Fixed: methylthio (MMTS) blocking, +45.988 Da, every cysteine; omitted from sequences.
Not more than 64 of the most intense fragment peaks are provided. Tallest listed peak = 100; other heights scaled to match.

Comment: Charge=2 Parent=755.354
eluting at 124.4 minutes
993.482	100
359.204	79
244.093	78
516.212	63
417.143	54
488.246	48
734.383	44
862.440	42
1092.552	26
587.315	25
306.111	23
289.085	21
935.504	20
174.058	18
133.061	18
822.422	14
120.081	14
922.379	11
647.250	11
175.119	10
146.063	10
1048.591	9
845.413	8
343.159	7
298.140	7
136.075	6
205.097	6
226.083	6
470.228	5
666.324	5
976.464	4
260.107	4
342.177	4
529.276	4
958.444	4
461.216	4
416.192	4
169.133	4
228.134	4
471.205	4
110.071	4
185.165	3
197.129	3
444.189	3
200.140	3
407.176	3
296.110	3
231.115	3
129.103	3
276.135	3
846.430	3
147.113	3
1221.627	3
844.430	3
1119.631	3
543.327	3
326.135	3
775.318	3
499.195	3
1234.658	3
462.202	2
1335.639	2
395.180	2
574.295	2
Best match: (+42.01)-MDQVM(+15.99)LFVEPSR
Chance of being right: 0.99
Molecular formula: C65H104N16O21S2
Calculated monoisotopic mass: 1508.7003 Da
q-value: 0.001
From protein: Protein transport protein Sec61 subunit gamma (Sec61gl2, A0A0G2K7E7)
Location: 1-12
Protein's organism: Rattus norvegicus
Measured neutral mass: 1508.693 Da
Order taken from the database: M5-L6, P10-S11
Peak annotations: 120.081 imm F, 146.063 a1, 174.058 b1, 175.119 y1, 200.140 int. QV-28, 228.134 int. QV, 244.093 int. DQ, 289.085 b2, 342.177 y3-17, 343.159 int. DQV, 359.204 y3, 417.143 b3, 488.246 y4, 516.212 b4, 587.315 y5, 734.383 y6, 1221.627 y10

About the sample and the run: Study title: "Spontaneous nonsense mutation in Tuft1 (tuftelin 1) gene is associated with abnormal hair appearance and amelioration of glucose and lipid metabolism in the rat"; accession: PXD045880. Species sampled: Rattus norvegicus. Liver powder solubilised in 1% SDS, reduced with TCEP, alkylated with MMTS, SP4 cleanup, Lys-C/trypsin digestion, C18 desalting; 50 cm C18 nanoLC, 120 min gradient, Orbitrap Exploris 480 DDA with FAIMS (-40/-60 V). Sample details: strain: BXH6 recombinant inbred; material: liver; genotype: wild type. For digestion, trypsin was used. For these measurements the instrument was Orbitrap Exploris 480 and fragmentation was done by HCD.